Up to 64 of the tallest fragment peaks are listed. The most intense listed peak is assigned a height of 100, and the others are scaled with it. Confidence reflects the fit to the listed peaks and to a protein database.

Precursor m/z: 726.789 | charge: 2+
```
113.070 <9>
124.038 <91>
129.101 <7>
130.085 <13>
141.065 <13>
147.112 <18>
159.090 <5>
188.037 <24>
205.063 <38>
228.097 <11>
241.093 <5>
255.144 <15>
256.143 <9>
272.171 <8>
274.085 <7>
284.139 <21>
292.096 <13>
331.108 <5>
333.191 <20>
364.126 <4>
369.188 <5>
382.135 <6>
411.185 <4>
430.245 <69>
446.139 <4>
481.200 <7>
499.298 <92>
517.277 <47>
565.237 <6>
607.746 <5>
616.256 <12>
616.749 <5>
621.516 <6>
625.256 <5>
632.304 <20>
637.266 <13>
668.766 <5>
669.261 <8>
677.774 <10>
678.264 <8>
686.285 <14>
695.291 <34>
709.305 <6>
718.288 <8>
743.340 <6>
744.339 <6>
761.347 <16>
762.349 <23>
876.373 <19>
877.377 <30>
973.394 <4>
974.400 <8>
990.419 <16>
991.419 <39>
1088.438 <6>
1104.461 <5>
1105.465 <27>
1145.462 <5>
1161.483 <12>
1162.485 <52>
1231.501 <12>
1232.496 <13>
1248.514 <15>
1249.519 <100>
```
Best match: GM[+15.9949]SGNNDEDSPWK
Est. probability: 99%
Also possible: none
Modifications: oxidation on M2
Elemental formula: C58H85N17O25S
Share of listed intensity explained: 33%
Taxon: Pisum sativum
Precursor neutral mass: 1451.563 Da
Order taken from the database: G1-M2
Identified fragments: y1+ +K = 147.112, y2+ +W = 333.191, y3+ +P = 430.245, y4+ +S = 517.277, y5+ +D = 632.304, y6+ +E = 761.347, y7+ +D = 876.373, y8+ +N = 990.419, y9+ +N = 1104.461, y10+ +G = 1161.483, y11+ +S = 1248.514, b2+ +GM[+15.9949] = 205.063, b3+ +S = 292.096, y1-H2O+ = 129.101, y1-NH3+ = 130.085, y6-H2O+ = 743.340, y8-NH3+ = 973.394, b2-CH4SO+ = 141.065, b3-CH4SO+ = 228.097, b3-H2O+ = 274.085, b4-H2O+ = 331.108, b5-NH3+ = 446.139, imm. W = 159.090

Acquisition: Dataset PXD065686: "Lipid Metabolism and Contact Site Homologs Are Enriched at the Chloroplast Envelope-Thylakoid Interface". The biological material was derived from Lathyrus oleraceus. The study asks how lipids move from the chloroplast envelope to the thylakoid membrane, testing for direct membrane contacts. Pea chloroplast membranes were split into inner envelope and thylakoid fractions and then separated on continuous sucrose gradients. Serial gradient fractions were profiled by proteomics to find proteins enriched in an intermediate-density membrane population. Protease for the digest: trypsin. The peptides were measured on Orbitrap Eclipse.